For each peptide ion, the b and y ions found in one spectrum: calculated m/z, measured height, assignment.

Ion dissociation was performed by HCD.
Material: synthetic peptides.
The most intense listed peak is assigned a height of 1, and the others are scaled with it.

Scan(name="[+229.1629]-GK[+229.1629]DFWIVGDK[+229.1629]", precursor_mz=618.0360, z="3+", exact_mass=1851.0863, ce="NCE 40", peaks={287.1917: (0.02, "b1"), 322.7284: (0.02, "b2^2"), 376.2757: (0.47, "y1"), 380.2419: (1.00, "b3^2"), 380.7419: (0.38, "y5^2"), 453.7761: (0.31, "b4^2"), 491.3027: (0.07, "y2"), 546.8157: (0.38, "b5^2"), 547.3158: (0.28, "y7^2"), 548.3242: (0.42, "y3"), 603.3578: (0.22, "b6^2"), 644.4496: (0.01, "b2"), 647.3926: (0.34, "y4"), 652.8920: (0.03, "b7^2"), 738.9162: (0.03, "b9^2"), 759.4765: (0.11, "b3"), 760.4766: (0.16, "y5"), 906.5449: (0.06, "b4"), 946.5559: (0.03, "y6"), 1092.6243: (0.05, "b5"), 1093.6244: (0.07, "y7"), 1205.7083: (0.03, "b6")})

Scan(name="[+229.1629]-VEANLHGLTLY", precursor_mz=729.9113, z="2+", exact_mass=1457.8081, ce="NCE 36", peaks={182.0812: (0.01, "y1"), 295.1652: (0.03, "y2"), 329.2386: (0.04, "b1"), 447.2558: (0.44, "b6^2"), 458.2812: (0.07, "b2"), 475.7665: (1.00, "b7^2"), 509.2970: (0.01, "y4"), 529.3184: (0.09, "b3"), 532.3085: (0.16, "b8^2"), 582.8323: (0.07, "b9^2"), 639.3744: (0.03, "b10^2"), 643.3613: (0.69, "b4"), 703.3774: (0.02, "y6"), 756.4453: (0.88, "b5"), 893.5042: (0.07, "b6"), 950.5257: (0.03, "b7")})

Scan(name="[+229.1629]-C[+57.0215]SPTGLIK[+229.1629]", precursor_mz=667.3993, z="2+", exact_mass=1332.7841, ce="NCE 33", peaks={376.2757: (1.00, "y1"), 390.2009: (0.89, "b1"), 477.2329: (0.89, "b2"), 489.3598: (0.37, "y2"), 602.4438: (0.07, "y3"), 659.4653: (0.18, "y4"), 675.3333: (0.18, "b4"), 732.3548: (0.17, "b5"), 760.5130: (0.08, "y5"), 845.4388: (0.37, "b6"), 857.5658: (0.80, "y6"), 944.5978: (0.44, "y7"), 958.5229: (0.37, "b7")})

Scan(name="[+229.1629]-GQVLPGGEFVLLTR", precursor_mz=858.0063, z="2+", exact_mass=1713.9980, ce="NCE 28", peaks={175.1190: (0.14, "y1"), 276.1666: (0.04, "y2"), 287.1917: (0.05, "b1"), 389.2507: (0.03, "y3"), 415.2502: (0.24, "b2"), 514.3187: (0.45, "b3"), 627.4027: (0.89, "b4"), 748.4716: (0.06, "y6"), 967.5410: (0.14, "b8"), 1088.6099: (1.00, "y10"), 1114.6094: (0.05, "b9"), 1201.6940: (0.28, "y11"), 1213.6779: (0.09, "b10"), 1300.7623: (0.13, "y12"), 1326.7620: (0.07, "b11"), 1540.8937: (0.06, "b13")})

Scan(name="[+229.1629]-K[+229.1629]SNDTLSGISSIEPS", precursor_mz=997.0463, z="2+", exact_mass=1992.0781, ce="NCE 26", peaks={106.0499: (0.02, "y1"), 203.1026: (0.20, "y2"), 332.1452: (0.03, "y3"), 587.4281: (0.01, "b1"), 602.8505: (0.02, "b7^2"), 631.3613: (0.07, "b8^2"), 687.9033: (0.16, "b9^2"), 731.4193: (0.13, "b10^2"), 774.9353: (0.22, "b11^2"), 831.4774: (0.19, "b12^2"), 895.9987: (1.00, "b13^2"), 903.5300: (0.04, "b4"), 944.5250: (0.04, "b14^2"), 1004.5777: (0.01, "b5"), 1117.6617: (0.02, "b6"), 1204.6937: (0.02, "b7"), 1261.7152: (0.01, "b8"), 1374.7993: (0.04, "b9"), 1461.8313: (0.01, "b10"), 1548.8634: (0.01, "b11"), 1661.9474: (0.01, "b12"), 1790.9900: (0.02, "b13")})

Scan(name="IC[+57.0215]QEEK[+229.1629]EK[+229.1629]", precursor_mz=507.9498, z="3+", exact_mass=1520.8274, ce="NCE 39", peaks={274.1220: (0.25, "b2"), 376.2757: (0.57, "y1"), 402.1806: (0.03, "b3"), 431.7917: (0.56, "y3^2"), 496.3130: (0.69, "y4^2"), 505.3183: (0.42, "y2"), 560.8344: (1.00, "y5^2"), 624.8636: (0.62, "y6^2"), 704.8790: (0.48, "y7^2"), 991.6188: (0.04, "y4")})

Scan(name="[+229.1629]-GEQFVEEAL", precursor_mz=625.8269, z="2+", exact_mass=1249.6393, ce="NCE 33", peaks={132.1019: (0.17, "y1"), 203.1390: (0.18, "y2"), 332.1816: (0.02, "y3"), 416.2343: (0.03, "b2"), 461.2242: (0.01, "y4"), 544.2928: (0.33, "b3"), 691.3613: (1.00, "b4"), 790.4297: (0.57, "b5"), 919.4723: (0.43, "b6"), 1048.5149: (0.22, "b7"), 1119.5520: (0.06, "b8")})

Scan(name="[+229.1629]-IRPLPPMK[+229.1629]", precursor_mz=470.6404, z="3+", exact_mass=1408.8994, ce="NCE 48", peaks={250.1813: (0.28, "b2^2"), 254.1617: (0.07, "y2^2"), 298.7077: (0.17, "b3^2"), 302.6881: (0.18, "y3^2"), 343.2543: (0.60, "b1"), 351.2145: (0.05, "y4^2"), 355.2498: (0.15, "b4^2"), 376.2757: (1.00, "y1"), 403.7761: (0.45, "b5^2"), 452.3025: (0.12, "b6^2"), 499.3554: (0.17, "b2"), 507.3162: (0.60, "y2"), 596.4081: (0.12, "b3"), 604.3690: (0.93, "y3"), 701.4218: (0.43, "y4"), 709.4922: (0.10, "b4")})

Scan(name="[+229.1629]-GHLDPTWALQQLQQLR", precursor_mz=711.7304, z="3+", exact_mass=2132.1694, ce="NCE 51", peaks={175.1190: (0.39, "y1"), 212.6289: (0.15, "b2^2"), 269.1710: (0.02, "b3^2"), 287.1917: (0.39, "b1"), 288.2030: (0.13, "y2"), 326.6844: (0.62, "b4^2"), 375.2108: (0.02, "b5^2"), 416.2616: (0.07, "y3"), 424.2506: (1.00, "b2"), 537.3347: (0.22, "b3"), 544.3202: (0.08, "y4"), 652.3616: (1.00, "b4"), 657.4042: (0.08, "y5"), 749.4144: (0.03, "b5"), 785.4628: (0.05, "y6"), 850.4620: (0.04, "b6"), 913.5214: (0.07, "y7"), 1026.6055: (0.02, "y8"), 1097.6426: (0.02, "y9")})

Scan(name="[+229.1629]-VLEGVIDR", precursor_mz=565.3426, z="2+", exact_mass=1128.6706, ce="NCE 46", peaks={175.1190: (1.00, "y1"), 290.1459: (0.07, "y2"), 329.2386: (0.38, "b1"), 403.2299: (0.04, "y3"), 442.3227: (0.20, "b2"), 502.2984: (0.02, "y4"), 559.3198: (0.22, "y5"), 571.3653: (0.22, "b3"), 628.3867: (0.55, "b4"), 688.3624: (0.04, "y6"), 727.4551: (0.12, "b5"), 801.4465: (0.08, "y7")})

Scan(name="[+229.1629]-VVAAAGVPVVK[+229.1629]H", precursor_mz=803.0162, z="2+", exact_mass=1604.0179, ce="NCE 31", peaks={156.0768: (0.09, "y1"), 329.2386: (0.54, "b1"), 428.3070: (0.40, "b2"), 499.3441: (0.37, "b3"), 513.3347: (0.26, "y2"), 518.3292: (0.03, "y8^2"), 570.3813: (0.37, "b4"), 612.4031: (0.16, "y3"), 638.9006: (0.03, "y11^2"), 641.4184: (0.40, "b5"), 698.4398: (0.35, "b6"), 711.4715: (0.11, "y4"), 725.4815: (0.73, "b11^2"), 797.5082: (0.79, "b7"), 808.5242: (1.00, "y5"), 907.5927: (0.05, "y6"), 964.6141: (0.28, "y7"), 993.6295: (0.06, "b9"), 1035.6512: (0.21, "y8"), 1092.6979: (0.04, "b10"), 1106.6884: (0.16, "y9"), 1177.7255: (0.18, "y10"), 1276.7938: (0.22, "y11")})

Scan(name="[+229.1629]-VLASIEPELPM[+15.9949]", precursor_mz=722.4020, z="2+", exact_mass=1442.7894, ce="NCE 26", peaks={166.0532: (0.04, "y1"), 263.1060: (1.00, "y2"), 376.1901: (0.05, "y3"), 442.3227: (0.01, "b2"), 513.3598: (0.03, "b3"), 600.3918: (0.03, "b4"), 602.2854: (0.07, "y5"), 713.4759: (0.08, "b5"), 842.5185: (0.39, "b6"), 1068.6139: (0.21, "b8"), 1181.6979: (0.55, "b9")})